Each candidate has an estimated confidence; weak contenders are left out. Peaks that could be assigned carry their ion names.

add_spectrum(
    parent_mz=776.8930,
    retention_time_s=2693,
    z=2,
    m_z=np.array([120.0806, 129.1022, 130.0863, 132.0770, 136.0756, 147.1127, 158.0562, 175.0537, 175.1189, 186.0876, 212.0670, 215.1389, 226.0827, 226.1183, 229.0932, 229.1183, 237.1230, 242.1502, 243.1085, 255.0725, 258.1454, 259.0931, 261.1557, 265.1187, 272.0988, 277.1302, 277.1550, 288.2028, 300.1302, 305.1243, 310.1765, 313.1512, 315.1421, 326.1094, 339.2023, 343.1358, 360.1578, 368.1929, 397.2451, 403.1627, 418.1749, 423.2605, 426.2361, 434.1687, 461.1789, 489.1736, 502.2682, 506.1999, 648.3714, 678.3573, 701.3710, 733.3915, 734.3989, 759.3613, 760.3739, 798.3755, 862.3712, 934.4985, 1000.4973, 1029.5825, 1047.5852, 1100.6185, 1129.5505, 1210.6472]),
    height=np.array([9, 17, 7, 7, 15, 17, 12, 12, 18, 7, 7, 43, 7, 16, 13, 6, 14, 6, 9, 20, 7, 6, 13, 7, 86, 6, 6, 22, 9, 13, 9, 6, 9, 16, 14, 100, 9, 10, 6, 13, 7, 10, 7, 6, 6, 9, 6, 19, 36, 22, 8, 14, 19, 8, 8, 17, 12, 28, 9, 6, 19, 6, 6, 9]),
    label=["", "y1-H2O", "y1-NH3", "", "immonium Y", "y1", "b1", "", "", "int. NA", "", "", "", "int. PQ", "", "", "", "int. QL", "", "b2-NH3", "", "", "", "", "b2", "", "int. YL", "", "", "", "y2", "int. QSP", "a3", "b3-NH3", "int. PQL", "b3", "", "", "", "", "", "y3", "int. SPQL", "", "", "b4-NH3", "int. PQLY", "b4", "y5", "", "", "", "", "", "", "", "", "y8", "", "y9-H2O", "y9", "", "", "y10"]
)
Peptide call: (+43.01)-NNAYLAQSPQLYK
Probability correct: 99%
Mods: carbamylation on the N-terminus | Formula: C69H105N19O22 | Calculated mass: 1551.7682 Da | Mass error: +2.1 ppm | Backbone bonds with an ion: 9 of 12 | From protein: Aspartate--tRNA ligase, cytoplasmic (DARS1, P14868) | Residues: 242-254 | Measured neutral mass: 1551.771 Da | Stretches of unproven order: A6-S8, P9-Q10

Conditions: The sample was sourced from Homo sapiens. Recorded for this sample: clinical group: histologically normal; time: adult; material: monocytes; extract: basic reversed-phase peptide fractionation; method: basic reversed-phase fractionation, LTQ Orbitrap Elite; fraction: 07. The sample was digested using trypsin. These are HCD spectra.